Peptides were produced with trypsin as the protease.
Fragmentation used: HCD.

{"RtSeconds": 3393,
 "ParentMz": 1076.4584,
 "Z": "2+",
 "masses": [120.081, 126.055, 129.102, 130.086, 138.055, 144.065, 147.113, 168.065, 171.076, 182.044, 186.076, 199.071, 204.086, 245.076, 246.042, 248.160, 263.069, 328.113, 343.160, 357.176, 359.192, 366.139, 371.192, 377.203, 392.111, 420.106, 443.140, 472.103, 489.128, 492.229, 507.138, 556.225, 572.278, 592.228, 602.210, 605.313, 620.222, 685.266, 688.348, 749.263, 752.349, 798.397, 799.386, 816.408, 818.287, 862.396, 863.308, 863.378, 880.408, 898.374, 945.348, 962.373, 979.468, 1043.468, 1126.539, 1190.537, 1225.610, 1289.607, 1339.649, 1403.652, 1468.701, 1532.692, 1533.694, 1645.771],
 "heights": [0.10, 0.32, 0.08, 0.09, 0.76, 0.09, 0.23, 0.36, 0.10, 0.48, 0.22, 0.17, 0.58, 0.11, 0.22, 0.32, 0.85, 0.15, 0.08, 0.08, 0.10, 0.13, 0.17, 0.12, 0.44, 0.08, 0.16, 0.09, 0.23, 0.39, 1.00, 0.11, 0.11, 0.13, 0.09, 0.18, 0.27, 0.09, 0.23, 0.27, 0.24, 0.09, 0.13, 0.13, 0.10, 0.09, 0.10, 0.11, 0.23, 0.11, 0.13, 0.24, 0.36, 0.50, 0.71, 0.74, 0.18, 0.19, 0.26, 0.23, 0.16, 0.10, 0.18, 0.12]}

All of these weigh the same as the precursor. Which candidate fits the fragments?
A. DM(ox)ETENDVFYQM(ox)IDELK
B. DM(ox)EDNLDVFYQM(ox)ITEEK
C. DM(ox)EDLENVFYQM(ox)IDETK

C
Matched fragment ions of the b and y series: 3 for A, 5 for B and 20 for C.

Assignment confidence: 0.99
Assignments: 147.113 = y1 | 248.160 = y2 | 377.203 = y3 | 492.229 = y4 | 605.313 = y5 | 752.349 = y6 | 880.408 = y7 | 1043.468 = y8 | 1190.537 = y9 | 1289.607 = y10 | 1403.652 = y11 | 1532.692 = y12 | 1645.771 = y13 | 263.069 = b2 | 392.111 = b3 | 507.138 = b4 | 620.222 = b5 | 749.263 = b6 | 863.308 = b7 | 962.373 = b8 | 129.102 = y1-H2O | 130.086 = y1-NH3 | 359.192 = y3-H2O | 688.348 = y6-CH4SO | 816.408 = y7-CH4SO | 862.396 = y7-H2O | 863.378 = y7-NH3 | 979.468 = y8-CH4SO | 1126.539 = y9-CH4SO | 1225.610 = y10-CH4SO | 1339.649 = y11-CH4SO | 1468.701 = y12-CH4SO | 199.071 = b2-CH4SO | 328.113 = b3-CH4SO | 443.140 = b4-CH4SO | 489.128 = b4-H2O | 556.225 = b5-CH4SO | 602.210 = b5-H2O | 685.266 = b6-CH4SO | 898.374 = b8-CH4SO | 945.348 = b8-NH3 | 592.228 = a5 | 245.076 = ED internal | 343.160 = ENV internal | 357.176 = LEN internal | 120.081 = Imm-F